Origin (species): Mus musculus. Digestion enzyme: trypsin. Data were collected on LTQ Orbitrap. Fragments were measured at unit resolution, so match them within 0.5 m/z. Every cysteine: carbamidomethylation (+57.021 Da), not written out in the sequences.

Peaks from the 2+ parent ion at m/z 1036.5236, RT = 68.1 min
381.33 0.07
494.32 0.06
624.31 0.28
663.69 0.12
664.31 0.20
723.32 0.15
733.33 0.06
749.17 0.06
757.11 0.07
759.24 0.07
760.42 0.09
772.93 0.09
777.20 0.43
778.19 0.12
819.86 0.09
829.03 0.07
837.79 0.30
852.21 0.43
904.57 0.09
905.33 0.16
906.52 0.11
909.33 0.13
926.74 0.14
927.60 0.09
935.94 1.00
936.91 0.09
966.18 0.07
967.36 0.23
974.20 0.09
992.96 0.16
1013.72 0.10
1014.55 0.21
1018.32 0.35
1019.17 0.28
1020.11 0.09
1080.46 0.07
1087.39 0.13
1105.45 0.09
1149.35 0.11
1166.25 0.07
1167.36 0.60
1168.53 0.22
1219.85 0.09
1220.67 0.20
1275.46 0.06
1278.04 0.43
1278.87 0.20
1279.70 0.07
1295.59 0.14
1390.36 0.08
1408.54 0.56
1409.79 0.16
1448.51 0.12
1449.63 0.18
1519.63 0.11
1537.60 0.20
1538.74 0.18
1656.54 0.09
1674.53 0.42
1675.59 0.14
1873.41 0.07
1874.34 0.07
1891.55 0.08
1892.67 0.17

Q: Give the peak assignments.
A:
  624.31 y5
  723.32 y6 +V
  852.21 y7 +E
  967.36 y8 +D
  1080.46 y9 +L
  1167.36 y10 +S
  1295.59 y11 +Q
  1408.54 y12 +I
  1537.60 y13 +E
  1674.53 y14 +H
  837.79 y14^2
  935.94 y16^2 +PV
  992.96 y17^2 +N
  664.31 b6
  777.20 b7 +I
  905.33 b8 +Q
  1105.45 b10 +SL
  1220.67 b11 +D
  1448.51 b13 +EV
  1891.55 b17
  1519.63 y13-H2O
  829.03 y14-H2O^2
  759.24 b7-H2O
  1087.39 b10-H2O
  749.17 a7
  760.42 b7-NH3 or y13-H2O^2
  778.19 b7 M+1
  906.52 b8 M+1
  1168.53 y10 M+1
  1538.74 y13 M+1
  1675.59 y14 M+1

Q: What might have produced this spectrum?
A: {"SNPVHEIQSLDEVTNLDR[+6.0201]": "firm, 99%"}